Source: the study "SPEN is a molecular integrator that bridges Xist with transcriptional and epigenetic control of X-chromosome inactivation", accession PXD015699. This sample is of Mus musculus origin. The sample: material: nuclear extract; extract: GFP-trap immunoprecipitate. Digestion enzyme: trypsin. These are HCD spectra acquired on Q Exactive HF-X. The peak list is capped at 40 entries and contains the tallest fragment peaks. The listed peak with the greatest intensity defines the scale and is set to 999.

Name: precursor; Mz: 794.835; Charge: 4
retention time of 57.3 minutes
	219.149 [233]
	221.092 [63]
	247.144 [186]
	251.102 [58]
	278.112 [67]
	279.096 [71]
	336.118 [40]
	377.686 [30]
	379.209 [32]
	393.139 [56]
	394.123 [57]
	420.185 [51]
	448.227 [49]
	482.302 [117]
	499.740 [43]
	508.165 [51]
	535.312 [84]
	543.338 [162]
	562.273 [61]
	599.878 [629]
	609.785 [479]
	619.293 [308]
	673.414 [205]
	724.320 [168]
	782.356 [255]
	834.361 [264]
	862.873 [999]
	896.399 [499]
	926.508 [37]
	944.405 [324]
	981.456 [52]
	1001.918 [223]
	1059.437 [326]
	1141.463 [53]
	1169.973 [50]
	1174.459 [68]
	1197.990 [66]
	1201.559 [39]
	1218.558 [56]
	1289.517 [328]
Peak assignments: 379.209 = y3, 535.312 = y4, 499.740 = y9^2+, 1218.558 = y11, 609.785 = y11^2+, 724.320 = y13^2+, 834.361 = y15^2+, 862.873 = y16^2+, 944.405 = y17^2+, 1001.918 = y18^2+, 1059.437 = y19^2+, 1197.990 = y22^2+, 448.227 = b4, 562.273 = b6, 619.293 = b7, 782.356 = b8, 896.399 = b10, 1289.517 = b13, 981.456 = y9-17, 221.092 = int YG, 251.102 = int YD-28, 278.112 = int YN, 279.096 = int YD, 336.118 = int GYD, 393.139 = int YND, 394.123 = int YDD
Assignment: RGAYGGGYGGYDDYGGYNDGYGFGSDRFGR
Confidence: very high, 99%
Modified residues: none; Formula: C140H182N40O47; Calculated monoisotopic mass: 3175.3081 Da; Explained intensity: 72%; Protein: Heterogeneous nuclear ribonucleoprotein H2 (Hnrnph2, P70333); Residues: 233-262; Measured neutral mass: 3175.311 Da; Stretches of unproven order: R1-Y4, G16-Y17, N18-D19, G20-Y21, G22-D26, F28-R30